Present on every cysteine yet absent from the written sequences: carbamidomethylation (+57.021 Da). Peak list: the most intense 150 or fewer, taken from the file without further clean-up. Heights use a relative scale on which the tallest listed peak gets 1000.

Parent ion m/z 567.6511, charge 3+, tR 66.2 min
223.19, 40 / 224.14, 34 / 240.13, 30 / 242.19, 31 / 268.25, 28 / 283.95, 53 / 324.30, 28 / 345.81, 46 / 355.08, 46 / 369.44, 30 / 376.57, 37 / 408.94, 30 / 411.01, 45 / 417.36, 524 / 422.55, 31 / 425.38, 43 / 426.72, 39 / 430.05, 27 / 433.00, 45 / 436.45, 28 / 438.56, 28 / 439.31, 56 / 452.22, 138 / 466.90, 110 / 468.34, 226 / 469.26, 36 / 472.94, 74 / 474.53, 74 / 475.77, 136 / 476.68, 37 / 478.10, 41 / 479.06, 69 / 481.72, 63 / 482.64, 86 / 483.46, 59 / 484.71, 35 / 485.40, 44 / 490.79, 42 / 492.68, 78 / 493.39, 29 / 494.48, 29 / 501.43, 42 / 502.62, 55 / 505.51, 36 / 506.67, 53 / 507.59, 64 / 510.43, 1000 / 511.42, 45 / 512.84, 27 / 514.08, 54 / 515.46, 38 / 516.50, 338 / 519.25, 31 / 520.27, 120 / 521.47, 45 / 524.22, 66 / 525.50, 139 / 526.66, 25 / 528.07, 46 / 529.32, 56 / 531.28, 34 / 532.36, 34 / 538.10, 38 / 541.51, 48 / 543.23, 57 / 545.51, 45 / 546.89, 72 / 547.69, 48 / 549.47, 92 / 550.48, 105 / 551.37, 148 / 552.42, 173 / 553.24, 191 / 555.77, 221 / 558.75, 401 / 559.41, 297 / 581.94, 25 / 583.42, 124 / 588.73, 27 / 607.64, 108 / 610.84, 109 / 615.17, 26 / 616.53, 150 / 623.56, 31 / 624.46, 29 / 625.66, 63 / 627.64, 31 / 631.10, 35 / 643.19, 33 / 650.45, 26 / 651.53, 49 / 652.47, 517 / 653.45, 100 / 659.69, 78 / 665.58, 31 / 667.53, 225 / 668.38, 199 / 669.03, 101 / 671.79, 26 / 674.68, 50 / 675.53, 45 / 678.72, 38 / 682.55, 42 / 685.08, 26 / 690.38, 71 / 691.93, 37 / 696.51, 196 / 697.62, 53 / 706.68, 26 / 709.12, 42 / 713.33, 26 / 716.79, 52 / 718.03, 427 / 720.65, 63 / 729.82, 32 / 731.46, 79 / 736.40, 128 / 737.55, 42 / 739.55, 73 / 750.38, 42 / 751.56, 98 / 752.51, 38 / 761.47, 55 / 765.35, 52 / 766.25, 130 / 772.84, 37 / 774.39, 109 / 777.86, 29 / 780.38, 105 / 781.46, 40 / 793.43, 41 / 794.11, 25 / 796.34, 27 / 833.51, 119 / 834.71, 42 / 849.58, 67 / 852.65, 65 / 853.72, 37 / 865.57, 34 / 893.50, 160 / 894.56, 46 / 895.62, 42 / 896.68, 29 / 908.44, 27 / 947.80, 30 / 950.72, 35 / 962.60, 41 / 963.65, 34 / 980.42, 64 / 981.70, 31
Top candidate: K(+8.01)EGNEGLLTVTVPAEK(+8.01), 99%
Molecular formula: C61[13C]12H125N15[15N]4O26 | Calculated mass: 1699.9327 Da | Share of listed intensity explained: 20% | Cleavages seen: 6 of 15 | Protein: Trigger factor (tig, A6QHK9) | Position in protein: 8-23 | Taxon: Staphylococcus aureus | Precursor neutral mass: 1699.931 Da
Annotated peaks: [(452.22, "y4"), (466.90, "b9-H2O²⁺"), (475.77, "b9²⁺"), (516.50, "b10-H2O²⁺"), (525.50, "b10²⁺"), (551.37, "y5"), (616.53, "b12-H2O²⁺"), (652.47, "y6"), (653.45, "y6+i"), (718.03, "y14²⁺"), (736.40, "b7"), (737.55, "b7+i"), (751.56, "y7"), (752.51, "y7+i")]

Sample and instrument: This one is from Staphylococcus aureus subsp. aureus str. Newman. Enzyme: trypsin. The method of fragmentation was CID. The fragment scans are low resolution (about ±0.5 m/z).